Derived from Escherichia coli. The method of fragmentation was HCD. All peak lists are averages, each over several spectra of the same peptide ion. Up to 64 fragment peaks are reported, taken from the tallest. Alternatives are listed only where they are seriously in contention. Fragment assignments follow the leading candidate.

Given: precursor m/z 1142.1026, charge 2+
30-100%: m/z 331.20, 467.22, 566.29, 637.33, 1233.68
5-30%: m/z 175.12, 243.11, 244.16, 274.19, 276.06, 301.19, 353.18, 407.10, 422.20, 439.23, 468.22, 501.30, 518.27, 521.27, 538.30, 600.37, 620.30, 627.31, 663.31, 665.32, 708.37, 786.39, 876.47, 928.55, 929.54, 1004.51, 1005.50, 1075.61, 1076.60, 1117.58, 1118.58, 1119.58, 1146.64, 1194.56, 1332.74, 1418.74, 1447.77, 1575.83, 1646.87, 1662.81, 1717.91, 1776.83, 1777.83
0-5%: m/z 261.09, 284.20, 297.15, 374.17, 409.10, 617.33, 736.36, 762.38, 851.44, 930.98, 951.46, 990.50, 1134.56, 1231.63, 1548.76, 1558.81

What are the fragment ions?
  244.16 y2 +PK
  331.20 y3 +S
  501.30 y5 +AV
  600.37 y6 +V
  928.55 y9 +SQI
  1075.61 y10 +F
  1146.64 y11 +A
  1233.68 y12 +S
  1332.74 y13 +V
  1447.77 y14 +D
  1575.83 y15 +Q
  1646.87 y16 +A
  1717.91 y17 +A
  353.18 b3 +Q[-17.0265]LQ
  467.22 b4 +N
  566.29 b5 +V
  637.33 b6 +A
  708.37 b7 +A
  951.46 b9 +QD
  1558.81 y15-NH3
  620.30 b6-NH3
  439.23 a4
  538.30 a5
  243.11 internal QN
  284.20 internal IVA
  468.22 b4 iso1
  929.54 y9 iso1
  1076.60 y10 iso1

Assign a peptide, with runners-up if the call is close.
- Q[-17.0265]LQNVAAQDVSAFSQIVAVSPK - secure

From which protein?
HTH-type transcriptional regulatory protein TyrR (tyrR, P07604), residues 191 to 212.

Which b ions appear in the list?
b3, b4, b5, b6, b7 and b9.